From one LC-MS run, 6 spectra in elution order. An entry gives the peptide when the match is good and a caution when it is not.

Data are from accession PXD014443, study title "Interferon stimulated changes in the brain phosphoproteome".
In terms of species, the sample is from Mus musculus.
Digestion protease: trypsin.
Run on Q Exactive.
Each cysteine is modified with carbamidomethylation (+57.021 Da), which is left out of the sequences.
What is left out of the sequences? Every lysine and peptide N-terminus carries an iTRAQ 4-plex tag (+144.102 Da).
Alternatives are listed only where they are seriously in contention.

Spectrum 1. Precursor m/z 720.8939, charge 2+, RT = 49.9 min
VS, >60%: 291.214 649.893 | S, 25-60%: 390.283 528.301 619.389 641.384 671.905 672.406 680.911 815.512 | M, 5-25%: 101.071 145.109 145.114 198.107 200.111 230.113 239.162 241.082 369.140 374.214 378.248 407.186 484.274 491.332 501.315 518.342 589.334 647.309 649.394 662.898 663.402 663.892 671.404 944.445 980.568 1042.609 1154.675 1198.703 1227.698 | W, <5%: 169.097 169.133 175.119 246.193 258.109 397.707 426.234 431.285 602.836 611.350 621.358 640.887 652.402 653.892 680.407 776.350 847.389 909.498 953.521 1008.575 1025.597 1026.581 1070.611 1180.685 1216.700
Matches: {"RGTS[Phospho]PVTQVK": "90%", "RGT[Phospho]SPVTQVK": "5%"}
Bond coverage: 5 of 9
Protein match: Transcription factor SOX-6 (Sox6, P40645)
Order taken from the database: R1-S4, P5-V6
Ions assigned for the leading candidate:
101.071	immonium Q
145.109	tag ion
291.214	y1
390.283	y2
426.234	int(PVTQ)
431.285	a3
501.315	y3-NH3
518.342	y3
528.301	b4-H3PO4
619.389	y4
671.905	p-H3PO4^2
672.406	p-H3PO4^2+i
815.512	y6
953.521	b8-H3PO4
1042.609	y9-H3PO4

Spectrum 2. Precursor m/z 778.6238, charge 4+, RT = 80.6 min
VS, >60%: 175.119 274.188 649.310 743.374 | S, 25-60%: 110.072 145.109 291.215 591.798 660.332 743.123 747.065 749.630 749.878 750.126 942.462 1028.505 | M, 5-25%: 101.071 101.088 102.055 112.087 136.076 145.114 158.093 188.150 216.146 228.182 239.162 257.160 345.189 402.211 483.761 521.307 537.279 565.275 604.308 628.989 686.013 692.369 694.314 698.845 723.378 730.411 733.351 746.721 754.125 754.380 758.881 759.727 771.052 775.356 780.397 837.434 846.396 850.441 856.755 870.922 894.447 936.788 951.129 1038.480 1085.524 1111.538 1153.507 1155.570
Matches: {"AEGYEKTDDVSEKTS[Phospho]LADQEEVR": "80%", "AEGYEKTDDVS[Phospho]EKTSLADQEEVR": "10%", "AEGYEKTDDVSEKT[Phospho]SLADQEEVR": "5%"}
Protein match: Phospholipid-transporting ATPase IA (Atp8a1, P70704)
Ions assigned for the leading candidate:
101.071	immonium Q
102.055	immonium E
112.087	immonium R-NH3
136.076	immonium Y
145.109	tag ion
158.093	y1-NH3
175.119	y1
188.150	a1
216.146	b1
257.160	y2-NH3
274.188	y2
345.189	b2
402.211	b3
483.761	b6^2
537.279	a4
565.275	b4
591.798	b8^2
604.308	int(KTDD)
628.989	b13^3
649.310	b9^2
660.332	y5
694.314	b5
698.845	b10^2
733.351	b11-H2O^2
754.125	p-H3PO4^4
754.380	p-H3PO4^4+i
775.356	y6
846.396	y7
942.462	y8-NH3
1028.505	y9-H3PO4

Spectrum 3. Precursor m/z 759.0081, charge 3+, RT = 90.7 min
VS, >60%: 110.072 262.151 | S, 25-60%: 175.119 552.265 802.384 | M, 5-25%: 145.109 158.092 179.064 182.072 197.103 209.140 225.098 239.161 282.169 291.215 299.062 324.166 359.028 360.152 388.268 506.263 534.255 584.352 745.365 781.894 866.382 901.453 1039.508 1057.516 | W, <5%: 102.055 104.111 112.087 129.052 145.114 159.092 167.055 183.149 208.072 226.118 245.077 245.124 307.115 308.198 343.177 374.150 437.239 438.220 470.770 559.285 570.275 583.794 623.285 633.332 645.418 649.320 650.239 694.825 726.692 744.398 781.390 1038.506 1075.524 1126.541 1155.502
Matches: {"HS[Phospho]SNPPLESHVGWVM[Oxidation]DSR": "50%", "HSS[Phospho]NPPLESHVGWVM[Oxidation]DSR": "45%"}
Protein match: La-related protein 1 (Larp1, Q6ZQ58)
Ions assigned for the leading candidate:
102.055	immonium E
110.072	immonium H
112.087	immonium R-NH3
145.109	tag ion
158.092	y1-NH3
159.092	immonium W
175.119	y1
197.103	int(SH-CO)
225.098	int(SH)
245.124	y2-NH3
262.151	y2
282.169	b1
308.198	int(PPL)
324.166	int(SHV)
343.177	int(VGW)
360.152	y3-NH3
374.150	b5^2
437.239	int(PPLE)
438.220	b3-H3PO4
552.265	b4-H3PO4
559.285	y5-CH4SO
623.285	y5
649.320	b5-H3PO4
650.239	b4
745.365	y6-CH4SO
802.384	y7-CH4SO
866.382	y7
901.453	y8-CH4SO
1038.506	y9-CH4SO
1075.524	b9-H3PO4
1155.502	b9-H2O

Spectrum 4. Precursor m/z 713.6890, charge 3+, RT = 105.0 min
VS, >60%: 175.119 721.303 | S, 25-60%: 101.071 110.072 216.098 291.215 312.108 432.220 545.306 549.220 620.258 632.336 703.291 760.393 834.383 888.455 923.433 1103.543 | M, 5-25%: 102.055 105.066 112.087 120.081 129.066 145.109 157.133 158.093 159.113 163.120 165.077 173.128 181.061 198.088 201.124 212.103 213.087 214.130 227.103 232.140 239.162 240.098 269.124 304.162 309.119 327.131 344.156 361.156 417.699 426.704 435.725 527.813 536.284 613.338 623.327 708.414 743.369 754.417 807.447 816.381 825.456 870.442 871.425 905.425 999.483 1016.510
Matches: {"S[Phospho]PGTATLALSQQQSLQER": "98%"}
Bond coverage: 11 of 17
Protein match: Splicing factor Cactin (Cactin, Q9CS00)
Order taken from the database: P2-A8
Ions assigned:
101.071	immonium Q
102.055	immonium E
112.087	immonium R-NH3
145.109	tag ion
158.093	y1-NH3
173.128	int(LS-CO)
175.119	y1
198.088	int(SQ-H2O)
201.124	int(LS)
216.098	int(SQ)
304.162	y2
312.108	b1
344.156	int(SQQ)
432.220	y3
435.725	y7-H2O^2
545.306	y4
549.220	b4-H2O
620.258	b5-H2O
632.336	y5
721.303	b6-H2O
743.369	y6-NH3
754.417	b7-H3PO4
760.393	y6
825.456	b8-H3PO4
834.383	b7-H2O
870.442	y7-H2O
871.425	y7-NH3
888.455	y7
905.425	b8-H2O
923.433	b8
999.483	y8-NH3
1016.510	y8
1103.543	y9

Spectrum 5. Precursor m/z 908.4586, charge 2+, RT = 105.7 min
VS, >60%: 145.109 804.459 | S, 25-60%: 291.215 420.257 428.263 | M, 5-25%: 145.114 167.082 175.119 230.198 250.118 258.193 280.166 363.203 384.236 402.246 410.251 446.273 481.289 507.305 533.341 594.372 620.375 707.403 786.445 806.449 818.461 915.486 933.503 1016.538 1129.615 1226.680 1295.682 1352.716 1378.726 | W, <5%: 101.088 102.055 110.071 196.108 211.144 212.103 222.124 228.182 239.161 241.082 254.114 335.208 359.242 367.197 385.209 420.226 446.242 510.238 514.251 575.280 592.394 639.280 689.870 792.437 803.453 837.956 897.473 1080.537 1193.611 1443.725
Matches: {"ITS[Phospho]PLM[Oxidation]EPSSIEK": "99%"}
Bond coverage: 11 of 12
Protein match: Proteasome subunit alpha type-5 (Psma5, Q9Z2U1)
Order taken from the database: S3-P4
Ions assigned:
102.055	immonium E
145.109	tag ion
211.144	int(PL)
230.198	a1
258.193	b1
291.215	y1
359.242	b2
385.209	int(PSSI)
402.246	y2-H2O
420.257	y2
428.263	b3-H3PO4
514.251	int(PSSIE)
533.341	y3
620.375	y4
707.403	y5
786.445	y6-H2O
804.459	y6
915.486	y7-H2O
933.503	y7
1016.538	y8-CH4SO
1080.537	y8
1193.611	y9
1226.680	y10-CH4SO

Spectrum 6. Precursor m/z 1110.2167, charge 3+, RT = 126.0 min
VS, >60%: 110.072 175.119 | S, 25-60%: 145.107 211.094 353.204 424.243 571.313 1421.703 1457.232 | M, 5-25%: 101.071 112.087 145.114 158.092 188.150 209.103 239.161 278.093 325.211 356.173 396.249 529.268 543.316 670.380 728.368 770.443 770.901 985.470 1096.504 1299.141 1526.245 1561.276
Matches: {"AHAFVVQQREEELQQTLQQEQNM[Oxidation]LDR": "60%"}
Ions assigned:
101.071	immonium Q
110.072	immonium H
112.087	immonium R-NH3
158.092	y1-NH3
175.119	y1
188.150	a1
209.103	int(HA)
325.211	a2
353.204	b2
356.173	int(HAF)
396.249	a3
424.243	b3
543.316	a4
571.313	b4
670.380	b5
728.368	y6-CH4SO
985.470	y8-CH4SO